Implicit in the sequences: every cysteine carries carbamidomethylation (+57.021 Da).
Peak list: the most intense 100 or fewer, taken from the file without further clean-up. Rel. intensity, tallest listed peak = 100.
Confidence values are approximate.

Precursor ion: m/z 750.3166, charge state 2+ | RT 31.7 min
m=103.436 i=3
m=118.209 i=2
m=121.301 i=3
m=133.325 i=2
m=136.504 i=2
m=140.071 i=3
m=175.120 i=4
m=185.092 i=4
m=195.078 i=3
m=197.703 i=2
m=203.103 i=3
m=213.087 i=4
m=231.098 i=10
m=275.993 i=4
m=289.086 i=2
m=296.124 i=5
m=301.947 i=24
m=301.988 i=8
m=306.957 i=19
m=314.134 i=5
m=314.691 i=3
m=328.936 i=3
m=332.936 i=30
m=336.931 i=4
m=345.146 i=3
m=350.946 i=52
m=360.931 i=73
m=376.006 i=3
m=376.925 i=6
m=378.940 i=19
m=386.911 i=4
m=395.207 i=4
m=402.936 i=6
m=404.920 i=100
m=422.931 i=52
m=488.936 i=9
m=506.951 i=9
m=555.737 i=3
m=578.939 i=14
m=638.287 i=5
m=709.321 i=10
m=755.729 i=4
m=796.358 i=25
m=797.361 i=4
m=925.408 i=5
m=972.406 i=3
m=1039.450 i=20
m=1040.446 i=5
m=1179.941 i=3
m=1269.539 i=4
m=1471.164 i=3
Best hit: ETTENESANEGYR [99%]
Modifications: none
Chemical formula: C59H90N18O28
Mass error: +1.0 ppm
Intensity explained: 18%
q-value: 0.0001
Species: Arabidopsis thaliana
Measured neutral mass: 1498.619 Da
Interpreted peaks: 796.358 = y7; 1039.450 = y9; 709.321 = y6; 231.098 = b2; 1040.446 = y9 13C; 925.408 = y8; 638.287 = y5; 314.134 = b3-H2O; 213.087 = b2-H2O; 395.207 = y3; 797.361 = y7 13C; 175.120 = y1; 1269.539 = y11; 203.103 = a2

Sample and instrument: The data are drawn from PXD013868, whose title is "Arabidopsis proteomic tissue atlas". The sample originates from Arabidopsis thaliana. Sample details: strain: Columbia-0; genotype: wild type. The digest was prepared with trypsin. These are HCD spectra acquired on Q Exactive HF.